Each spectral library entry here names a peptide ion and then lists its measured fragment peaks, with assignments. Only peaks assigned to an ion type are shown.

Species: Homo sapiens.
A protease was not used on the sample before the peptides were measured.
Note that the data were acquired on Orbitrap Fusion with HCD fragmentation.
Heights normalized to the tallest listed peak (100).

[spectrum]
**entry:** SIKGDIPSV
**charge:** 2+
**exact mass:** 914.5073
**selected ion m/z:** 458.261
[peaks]
84.081: 41 immonium K-NH3
86.096: 28 immonium L/I
118.086: 43 y1
157.097: 9 internal PS-CO
167.081: 3 internal PS-H2O
173.129: 34 a2
183.113: 5 b2-H2O
185.092: 15 internal PS
187.108: 3 y2-H2O
201.124: 10 b2
205.118: 12 y2
229.118: 6 internal DI
284.161: 11 y3-H2O
301.151: 14 internal KGD
302.171: 66 y3
311.208: 2 b3-H2O
356.206: 11 b7++
369.213: 4 b4-NH3
386.240: 13 b4
399.722: 9 b8++
414.235: 30 internal IKGD
449.256: 48 prec-H2O++
483.257: 4 b5-H2O
501.267: 22 b5
586.356: 11 a6
596.341: 4 b6-H2O
614.351: 100 b6
697.387: 5 y7-H2O
711.402: 4 b7
715.398: 14 y7
770.440: 2 a8
780.425: 7 b8-H2O
798.435: 25 b8
Certainty: high, 99%

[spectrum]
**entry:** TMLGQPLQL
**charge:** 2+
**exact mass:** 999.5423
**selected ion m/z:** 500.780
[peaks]
84.044: 28 immonium Q-NH3
86.096: 100 immonium L/I
101.071: 35 immonium Q
104.053: 4 immonium M
132.102: 43 y1
143.118: 4 internal LG-CO
171.113: 7 internal LG
183.149: 20 internal PL-CO
186.087: 5 internal GQ
205.101: 35 a2
211.144: 12 internal PL
233.096: 38 b2
242.150: 44 y2-H2O
243.134: 29 y2-NH3
260.161: 26 y2
299.172: 16 internal LGQ
339.203: 28 internal QPL
346.180: 15 b3
403.202: 4 b4
453.271: 9 y4-NH3
470.298: 81 y4
503.264: 4 a5
513.250: 20 b5-H2O
514.235: 5 b5-NH3
531.260: 65 b5
628.312: 11 b6
723.385: 4 b7-H2O
724.376: 5 b7-NH3
741.396: 24 b7
768.461: 8 y7
851.442: 4 b8-H2O
869.453: 24 b8
Certainty: high, 99%

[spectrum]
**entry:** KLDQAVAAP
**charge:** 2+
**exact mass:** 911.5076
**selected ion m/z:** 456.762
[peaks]
84.044: 16 immonium Q-NH3
84.080: 100 immonium K-NH3
86.096: 16 immonium L/I
101.071: 8 immonium Q
101.107: 4 a1
224.176: 2 b2-H2O
225.160: 2 b2-NH3
240.134: 7 y3-H2O
258.144: 5 y3
315.130: 6 internal DQA
339.202: 4 b3-H2O
357.213: 5 b3
414.198: 4 internal DQAV
428.214: 3 internal LDQA
428.250: 3 y5
447.756: 34 prec-H2O++
538.301: 2 b5-H2O
539.285: 4 b5-NH3
556.309: 10 b5
627.382: 6 a6
637.369: 3 b6-H2O
638.351: 4 b6-NH3
653.326: 5 y7-H2O
655.377: 26 b6
671.336: 12 y7
766.410: 7 y8-H2O
784.419: 8 y8
Certainty: high, 98%